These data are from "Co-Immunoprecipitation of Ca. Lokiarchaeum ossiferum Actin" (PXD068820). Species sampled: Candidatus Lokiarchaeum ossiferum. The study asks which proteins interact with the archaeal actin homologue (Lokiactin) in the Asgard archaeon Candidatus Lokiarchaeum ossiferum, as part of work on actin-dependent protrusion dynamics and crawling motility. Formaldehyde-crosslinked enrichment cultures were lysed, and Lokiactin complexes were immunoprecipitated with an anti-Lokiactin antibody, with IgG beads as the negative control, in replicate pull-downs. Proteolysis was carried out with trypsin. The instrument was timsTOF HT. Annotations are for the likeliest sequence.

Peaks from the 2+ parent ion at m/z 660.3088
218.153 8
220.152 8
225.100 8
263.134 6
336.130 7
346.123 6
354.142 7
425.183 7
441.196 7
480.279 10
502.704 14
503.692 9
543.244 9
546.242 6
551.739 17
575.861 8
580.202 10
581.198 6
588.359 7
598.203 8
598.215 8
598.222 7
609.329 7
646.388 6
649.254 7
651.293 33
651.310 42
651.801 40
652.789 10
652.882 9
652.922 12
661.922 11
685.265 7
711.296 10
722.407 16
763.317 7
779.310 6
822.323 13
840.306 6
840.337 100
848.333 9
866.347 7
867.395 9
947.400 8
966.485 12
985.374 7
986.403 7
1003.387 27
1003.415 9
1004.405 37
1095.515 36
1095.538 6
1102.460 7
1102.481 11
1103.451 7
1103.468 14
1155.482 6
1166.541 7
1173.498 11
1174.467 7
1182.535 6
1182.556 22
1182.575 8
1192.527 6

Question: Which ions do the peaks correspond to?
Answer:
* 218.153 = y(2) +AK
* 480.279 = y(4) +YV
* 609.329 = y(5) +E
* 722.407 = y(6) +L
* 966.485 = y(8) +ED
* 1095.515 = y(9) +E
* 1182.556 = y(10) +S
* 225.100 = b(2) +HS
* 354.142 = b(3) +E
* 598.215 = b(5) +ED
* 711.296 = b(6) +L
* 840.337 = b(7) +E
* 1003.387 = b(8) +Y
* 1102.460 = b(9) +V
* 551.739 = b(9)++
* 1173.498 = b(10) +A
* 336.130 = b(3)-H2O
* 580.202 = b(5)-H2O
* 822.323 = b(7)-H2O
* 985.374 = b(8)-H2O
* 1155.482 = b(10)-H2O
* 651.310 = parent-H2O++
* 651.801 = parent-NH3++
* 346.123 = int SEE

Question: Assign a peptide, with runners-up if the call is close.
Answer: HSEEDLEYVAK [0.99]